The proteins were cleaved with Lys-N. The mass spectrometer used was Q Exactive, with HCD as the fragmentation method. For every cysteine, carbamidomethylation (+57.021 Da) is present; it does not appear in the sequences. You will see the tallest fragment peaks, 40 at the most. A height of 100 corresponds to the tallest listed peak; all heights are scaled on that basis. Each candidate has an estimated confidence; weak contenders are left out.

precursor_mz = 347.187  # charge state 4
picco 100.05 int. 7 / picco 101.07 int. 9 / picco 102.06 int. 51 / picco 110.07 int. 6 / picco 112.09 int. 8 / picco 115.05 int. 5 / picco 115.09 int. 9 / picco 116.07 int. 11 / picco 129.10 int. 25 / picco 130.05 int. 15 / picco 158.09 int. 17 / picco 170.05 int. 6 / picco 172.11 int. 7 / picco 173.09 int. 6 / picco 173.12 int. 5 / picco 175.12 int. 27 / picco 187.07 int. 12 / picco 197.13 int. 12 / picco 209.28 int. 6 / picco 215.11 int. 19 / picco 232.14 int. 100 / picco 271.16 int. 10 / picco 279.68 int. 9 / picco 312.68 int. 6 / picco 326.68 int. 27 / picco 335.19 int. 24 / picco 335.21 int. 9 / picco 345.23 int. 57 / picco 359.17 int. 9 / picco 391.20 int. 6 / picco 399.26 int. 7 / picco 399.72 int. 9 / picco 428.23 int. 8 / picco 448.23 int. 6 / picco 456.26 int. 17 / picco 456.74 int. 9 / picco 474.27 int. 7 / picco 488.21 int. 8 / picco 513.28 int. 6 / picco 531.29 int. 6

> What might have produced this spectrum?
1. KNRAAQEGGELGR | secure

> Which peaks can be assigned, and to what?
175.12 (y1+ +R), 232.14 (y2+ +G), 345.23 (y3+ +L), 173.12 (y3++), 474.27 (y4+ +E), 531.29 (y5+ +G), 271.16 (b5++), 335.19 (b6++ +Q), 399.72 (b7++ +E), 428.23 (b8++ +G), 456.74 (b9++ +G), 158.09 (y1-NH3+), 215.11 (y2-NH3+), 456.26 (y4-H2O+), 513.28 (y5-H2O+), 326.68 (b6-NH3++), 391.20 (b7-NH3++), 448.23 (b9-NH3++), 115.05 (int GG), 187.07 (int EG), 101.07 (imm(Q)), 102.06 (imm(E)), 112.09 (imm(R-NH3))

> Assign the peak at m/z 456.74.
The ion b9++ gives the peak at m/z 456.74; it corresponds to the first 9 residues (KNRAAQEGG), charge 2+.

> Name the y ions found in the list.
y1, y2, y3, y4 and y5.

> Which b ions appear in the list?
b5, b6, b7, b8 and b9.

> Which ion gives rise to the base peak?
It is y2+ at m/z 232.14: the last 2 residues (GR), charge 1+.